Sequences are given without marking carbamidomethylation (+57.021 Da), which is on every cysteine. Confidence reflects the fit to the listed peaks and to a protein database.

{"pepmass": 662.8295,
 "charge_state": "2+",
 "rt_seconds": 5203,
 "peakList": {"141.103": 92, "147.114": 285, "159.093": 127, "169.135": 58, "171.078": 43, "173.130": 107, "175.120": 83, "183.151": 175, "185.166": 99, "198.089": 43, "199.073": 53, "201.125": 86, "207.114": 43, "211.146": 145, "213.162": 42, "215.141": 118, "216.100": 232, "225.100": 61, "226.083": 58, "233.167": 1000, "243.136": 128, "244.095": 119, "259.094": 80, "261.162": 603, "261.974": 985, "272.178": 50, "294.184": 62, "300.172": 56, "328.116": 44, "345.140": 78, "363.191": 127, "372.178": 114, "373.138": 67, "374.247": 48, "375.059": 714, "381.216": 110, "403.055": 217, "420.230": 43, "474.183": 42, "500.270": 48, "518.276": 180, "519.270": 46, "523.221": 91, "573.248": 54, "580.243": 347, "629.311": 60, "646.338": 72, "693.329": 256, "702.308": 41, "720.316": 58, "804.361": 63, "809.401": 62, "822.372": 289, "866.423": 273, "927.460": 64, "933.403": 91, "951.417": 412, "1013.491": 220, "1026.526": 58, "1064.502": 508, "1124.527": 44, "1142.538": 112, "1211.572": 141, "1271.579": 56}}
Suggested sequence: IFLEELGCSEK
Estimated confidence: 0.99
PTMs: only the fixed ones; Molecular formula: C58H93N13O20S; Theoretical neutral mass: 1323.6381 Da; Precursor mass error: +4.8 ppm; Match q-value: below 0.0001; Source protein: phosphoglucomutase (alpha-D-glucose-1,6-bisphosphate-dependent) (A0A8R2ANZ7); Protein positions: 235-245; Organism: Bombyx mori
Peak assignments:
ion	m/z
a2	233.17
b2	261.16
y9	1064.50
y8	951.42
y5	580.24
y7	822.37
y1	147.11
y6	693.33
y10	1211.57
int LE	243.14
y3	363.19
int LE-CO	215.14
int LEE	372.18
y8-H2O	933.40
y4	523.22
int EE	259.09
y7-H2O	804.36
b3	374.25

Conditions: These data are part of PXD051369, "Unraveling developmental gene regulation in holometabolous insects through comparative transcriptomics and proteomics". The sample originates from Bombyx mori. The sample: material: whole animal; time: egg, freshly laid (white); stage: egg. The protease used was trypsin. Acquired on Orbitrap Exploris 480 with HCD.